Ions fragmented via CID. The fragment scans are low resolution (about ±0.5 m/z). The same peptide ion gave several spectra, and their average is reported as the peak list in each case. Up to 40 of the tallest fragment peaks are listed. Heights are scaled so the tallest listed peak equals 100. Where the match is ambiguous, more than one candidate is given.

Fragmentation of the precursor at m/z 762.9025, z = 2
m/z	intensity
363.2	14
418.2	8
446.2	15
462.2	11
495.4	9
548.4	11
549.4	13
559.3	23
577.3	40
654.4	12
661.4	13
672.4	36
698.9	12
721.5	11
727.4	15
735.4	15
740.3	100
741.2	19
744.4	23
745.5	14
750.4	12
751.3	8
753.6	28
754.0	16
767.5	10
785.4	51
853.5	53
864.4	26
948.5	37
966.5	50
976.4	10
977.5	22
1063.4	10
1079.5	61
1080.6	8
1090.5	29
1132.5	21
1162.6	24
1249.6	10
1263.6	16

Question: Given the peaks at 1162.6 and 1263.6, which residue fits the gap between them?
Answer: The two peaks differ by 101.0; this matches threonine (T), residue mass 101.0.

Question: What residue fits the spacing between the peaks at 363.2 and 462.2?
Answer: The gap is 99.0, which matches valine (V), residue mass 99.1.

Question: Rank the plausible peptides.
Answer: GAM(ox)GILLLYDVTDK (prob. 99%)

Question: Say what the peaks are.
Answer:
- 363.2: y3
- 418.2: a5
- 446.2: b5
- 462.2: y4
- 559.3: b6
- 577.3: y5
- 654.4: b7-18
- 672.4: b7
- 698.9: y12^2+
- 740.3: y6
- 741.2: y6 13C
- 754.0: precursor-18^2+
- 767.5: b8-18
- 785.4: b8
- 853.5: y7
- 948.5: b9
- 966.5: y8
- 1063.4: b10
- 1079.5: y9
- 1080.6: y9 13C
- 1162.6: b11
- 1249.6: y11
- 1263.6: b12

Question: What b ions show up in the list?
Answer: b5, b6, b7, b8, b9, b10, b11 and b12.

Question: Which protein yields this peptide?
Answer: GTP-binding protein ypt2 (ypt2, P17609), residues 81 to 94.

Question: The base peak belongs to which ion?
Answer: Assignment for m/z 740.3: y6, i.e. the last 6 residues (YDVTDK), charge 1+.

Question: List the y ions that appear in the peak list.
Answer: y3, y4, y5, y6, y7, y8, y9, y11 and y12.